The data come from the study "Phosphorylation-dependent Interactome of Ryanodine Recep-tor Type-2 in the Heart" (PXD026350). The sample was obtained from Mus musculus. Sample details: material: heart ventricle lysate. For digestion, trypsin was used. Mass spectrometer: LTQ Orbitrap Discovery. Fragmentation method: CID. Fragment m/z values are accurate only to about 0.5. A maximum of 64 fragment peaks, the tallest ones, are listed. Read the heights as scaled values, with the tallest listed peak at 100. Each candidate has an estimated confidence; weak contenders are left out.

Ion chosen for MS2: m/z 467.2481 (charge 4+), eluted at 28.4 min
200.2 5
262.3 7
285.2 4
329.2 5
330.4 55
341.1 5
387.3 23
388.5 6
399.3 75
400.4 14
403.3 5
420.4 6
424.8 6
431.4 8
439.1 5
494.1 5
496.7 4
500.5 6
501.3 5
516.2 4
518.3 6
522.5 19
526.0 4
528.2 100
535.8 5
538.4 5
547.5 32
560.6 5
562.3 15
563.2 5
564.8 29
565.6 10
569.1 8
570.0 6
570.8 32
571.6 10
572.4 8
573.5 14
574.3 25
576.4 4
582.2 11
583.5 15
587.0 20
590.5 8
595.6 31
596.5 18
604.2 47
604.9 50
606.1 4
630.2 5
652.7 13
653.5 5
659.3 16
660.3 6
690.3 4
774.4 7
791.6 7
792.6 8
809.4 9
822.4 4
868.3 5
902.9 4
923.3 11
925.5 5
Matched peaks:
262.3  y2+
285.2  b2+
330.4  y5++
387.3  y6++
399.3  y3+
400.4  y3+ isotope
500.5  y8++
528.2  y13+++
547.5  b9++
562.3  y4+
563.2  y4+ isotope
564.8  b14+++ or y14-H2O+++
570.8  y14+++
595.6  b10-H2O++
604.2  b10++
652.7  b11++
659.3  y5+
660.3  y5+ isotope
791.6  y13++
Suggested sequence: [+57.0215]-VKTDRPLPENPYHSR
Estimated probability: 80%
Alternative assignments: VK[+57.0215]TDRPLPENPYHSR (5%)
Localization is not certain.
Protein match: NADH dehydrogenase [ubiquinone] 1 alpha subcomplex subunit 8 (Ndufa8, Q9DCJ5)
Species: Mus musculus
Observed mass: 1864.963 Da